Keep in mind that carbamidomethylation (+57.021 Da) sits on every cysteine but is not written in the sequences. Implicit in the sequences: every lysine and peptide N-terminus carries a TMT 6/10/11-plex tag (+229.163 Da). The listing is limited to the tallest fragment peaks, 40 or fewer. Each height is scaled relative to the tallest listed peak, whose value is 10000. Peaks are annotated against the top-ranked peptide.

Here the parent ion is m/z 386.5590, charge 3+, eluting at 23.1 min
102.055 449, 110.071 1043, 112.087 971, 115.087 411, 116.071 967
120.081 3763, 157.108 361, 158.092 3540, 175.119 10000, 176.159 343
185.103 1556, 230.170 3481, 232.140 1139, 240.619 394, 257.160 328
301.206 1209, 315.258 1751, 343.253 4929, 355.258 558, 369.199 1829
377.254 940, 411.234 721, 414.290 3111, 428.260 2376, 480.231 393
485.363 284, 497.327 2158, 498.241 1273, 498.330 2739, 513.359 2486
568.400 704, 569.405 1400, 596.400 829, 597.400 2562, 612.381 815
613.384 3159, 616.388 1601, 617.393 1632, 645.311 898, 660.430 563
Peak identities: 175.119: y(1) +R; 232.140: y(2) +G; 369.199: y(3) +H; 185.103: y(3)²⁺; 498.241: y(4) +E; 645.311: y(5) +F; 301.206: b(1) +A; 414.290: b(2) +L; 513.359: b(3) +V; 660.430: b(4) +F; 157.108: y(1)-H2O; 158.092: y(1)-NH3; 480.231: y(4)-H2O; 240.619: y(4)-H2O²⁺; 485.363: a(3); 102.055: Imm-E; 110.071: Imm-H; 112.087: Imm-R-NH3; 120.081: Imm-F; 230.170: whole tag
What it could be:
1. ALVFEHGR | 0.99
Modified residues: only the fixed ones
Chemical formula: C50[13C]4H85N14[15N]O13
Monoisotopic mass: 1156.6556 Da
Precursor mass error: -0.4 ppm
Matched intensity: 56%
Backbone bonds with an ion: 7 of 7
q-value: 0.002
Cleavage: one end was not made by the enzyme
Stretches of unproven order: none

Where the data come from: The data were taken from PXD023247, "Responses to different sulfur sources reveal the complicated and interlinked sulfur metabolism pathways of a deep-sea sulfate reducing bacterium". Taxonomy: Oceanidesulfovibrio marinus. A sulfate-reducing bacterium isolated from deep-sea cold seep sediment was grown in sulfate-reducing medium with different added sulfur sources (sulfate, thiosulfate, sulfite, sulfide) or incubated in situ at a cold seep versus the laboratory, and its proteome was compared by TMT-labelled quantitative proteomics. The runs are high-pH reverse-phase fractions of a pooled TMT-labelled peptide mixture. The peptides result from digestion with trypsin. Data were collected with HCD fragmentation on Q Exactive Plus.